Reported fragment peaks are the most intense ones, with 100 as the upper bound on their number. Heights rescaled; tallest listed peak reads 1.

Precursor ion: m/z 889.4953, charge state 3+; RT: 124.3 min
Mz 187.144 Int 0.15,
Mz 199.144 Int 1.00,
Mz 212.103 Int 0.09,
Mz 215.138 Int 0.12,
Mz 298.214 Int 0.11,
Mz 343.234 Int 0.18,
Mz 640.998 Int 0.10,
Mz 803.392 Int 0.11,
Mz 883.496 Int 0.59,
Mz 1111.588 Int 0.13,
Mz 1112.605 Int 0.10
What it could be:
1) VVVPVSFTEAALGATIEVPTLGGDPVK (confidence 0.60)
2) something else (confidence 0.40)
Annotated peaks: 199.144 (b2); 883.496 (y9); 343.234 (y3); 187.144 (internal TI-CO); 1111.588 (y11); 215.138 (internal TI); 298.214 (b3)

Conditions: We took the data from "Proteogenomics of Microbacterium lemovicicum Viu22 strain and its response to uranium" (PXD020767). Sample species: Microbacterium sp. LEw-1055. Shotgun proteomics of the bacterium Microbacterium lemovicicum Viu22 exposed to 10 µM uranyl nitrate versus an untreated control, sampled at 30 min, 4 h and 24 h. Proteins were identified against a database derived from the strain's complete genome. Conditions of this sample: strain: Viu22. Proteolysis was carried out with trypsin. Measurements were performed with Q Exactive HF as the instrument.